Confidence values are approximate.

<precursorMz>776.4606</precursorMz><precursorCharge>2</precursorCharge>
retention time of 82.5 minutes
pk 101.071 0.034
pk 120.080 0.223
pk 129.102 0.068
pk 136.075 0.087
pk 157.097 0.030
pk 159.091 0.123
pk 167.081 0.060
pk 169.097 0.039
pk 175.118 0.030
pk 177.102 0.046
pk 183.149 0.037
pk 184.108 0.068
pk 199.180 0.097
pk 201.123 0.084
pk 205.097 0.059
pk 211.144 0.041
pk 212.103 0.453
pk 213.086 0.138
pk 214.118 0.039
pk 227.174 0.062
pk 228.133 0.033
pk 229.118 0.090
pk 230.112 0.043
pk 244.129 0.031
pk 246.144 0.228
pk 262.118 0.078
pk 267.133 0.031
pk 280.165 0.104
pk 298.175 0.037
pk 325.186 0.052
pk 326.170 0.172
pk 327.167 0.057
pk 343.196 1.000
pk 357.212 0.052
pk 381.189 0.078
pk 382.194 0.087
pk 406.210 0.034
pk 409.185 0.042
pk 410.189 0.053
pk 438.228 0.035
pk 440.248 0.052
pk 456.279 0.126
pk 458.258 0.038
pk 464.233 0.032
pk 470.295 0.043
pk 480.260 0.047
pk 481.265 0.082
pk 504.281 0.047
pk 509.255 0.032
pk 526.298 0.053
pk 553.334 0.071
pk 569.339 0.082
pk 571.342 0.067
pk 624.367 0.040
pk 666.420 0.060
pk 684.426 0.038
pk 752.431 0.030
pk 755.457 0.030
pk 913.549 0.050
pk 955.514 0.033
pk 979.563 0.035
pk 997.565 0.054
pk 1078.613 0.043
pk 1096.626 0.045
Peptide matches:
1. LLSGVTIAQGGVLPNI	99%
Elemental formula: C70H122N18O21; Calculated mass: 1550.9032 Da; Mass error: +2.2 ppm; Backbone bonds with an ion: 9 of 15; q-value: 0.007; Neutral mass: 1550.907 Da; Order not fixed by the main ion series: S3-V5, Q9-G11, N15-I16
Assigned peaks: imm(Q) = 101.071, int. GV-CO = 129.102, int. GV = 157.097, int. LP-CO = 183.149, int. PN-CO = 184.108, a2 = 199.180, int. LS = 201.123, int. LP = 211.144, int. PN = 212.103, int. GGV = 214.118, b2 = 227.174, y2-H2O = 228.133, y2-NH3 = 229.118, int. SGV = 244.129, y2 = 246.144, y3-H2O = 325.186, y3-NH3 = 326.170, y3 = 343.196, int. LSGV = 357.212, y4 = 456.279, b5 = 470.295, b6-H2O = 553.334, b6 = 571.342, b7-H2O = 666.420, b7 = 684.426, b8 = 755.457, b11 = 997.565, b12-H2O = 1078.613, b12 = 1096.626

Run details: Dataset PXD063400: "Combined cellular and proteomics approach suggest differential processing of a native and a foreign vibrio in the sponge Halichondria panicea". Conditions of this sample: organism: Halichondria panicea; material: dissociated sponge cells. For digestion, trypsin was used. Fragmentation: HCD; instrument: Q Exactive Plus.